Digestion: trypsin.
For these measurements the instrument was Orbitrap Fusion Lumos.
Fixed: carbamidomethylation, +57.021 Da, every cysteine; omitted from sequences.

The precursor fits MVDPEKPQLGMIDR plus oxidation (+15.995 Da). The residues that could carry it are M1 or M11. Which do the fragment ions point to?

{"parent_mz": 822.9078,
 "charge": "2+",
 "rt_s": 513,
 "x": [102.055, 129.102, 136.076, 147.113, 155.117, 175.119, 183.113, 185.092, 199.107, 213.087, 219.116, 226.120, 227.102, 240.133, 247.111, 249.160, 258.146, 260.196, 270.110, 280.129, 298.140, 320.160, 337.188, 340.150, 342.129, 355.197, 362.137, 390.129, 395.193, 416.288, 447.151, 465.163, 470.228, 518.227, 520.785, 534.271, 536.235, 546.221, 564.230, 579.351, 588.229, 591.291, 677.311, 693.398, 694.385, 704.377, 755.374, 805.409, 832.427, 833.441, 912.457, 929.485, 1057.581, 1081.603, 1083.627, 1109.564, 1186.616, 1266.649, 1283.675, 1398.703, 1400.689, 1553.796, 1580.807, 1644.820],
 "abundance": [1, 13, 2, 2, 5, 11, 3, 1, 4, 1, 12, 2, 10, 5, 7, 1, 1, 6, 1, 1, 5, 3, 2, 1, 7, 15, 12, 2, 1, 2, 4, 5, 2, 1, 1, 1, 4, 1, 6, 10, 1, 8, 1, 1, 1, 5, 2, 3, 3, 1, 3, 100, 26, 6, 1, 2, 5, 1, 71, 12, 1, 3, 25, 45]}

y8 at 929.485, y9 at 1057.581 and y11 at 1283.675: consistent with M1, not with M11. The modification is on M1: M[Oxidation]VDPEKPQLGMIDR.

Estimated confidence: 99%
Ions assigned: 175.119 y1, 534.271 y4, 591.291 y5, 704.377 y6, 832.427 y7, 929.485 y8, 1057.581 y9, 1186.616 y10, 1283.675 y11, 1398.703 y12, 247.111 b2, 362.137 b3, 588.229 b5, 912.457 y8-NH3, 520.785 y9-NH3++, 1266.649 y11-NH3, 183.113 b2-CH4SO, 298.140 b3-CH4SO, 395.193 b4-CH4SO, 219.116 a2, 185.092 int. DP-CO, 199.107 int. PE-CO, 213.087 int. DP, 226.120 int. PQ, 227.102 int. PE, 240.133 int. EK-H2O, 258.146 int. EK, 337.188 int. PEK-H2O, 342.129 int. DPE, 355.197 int. PEK, 102.055 imm E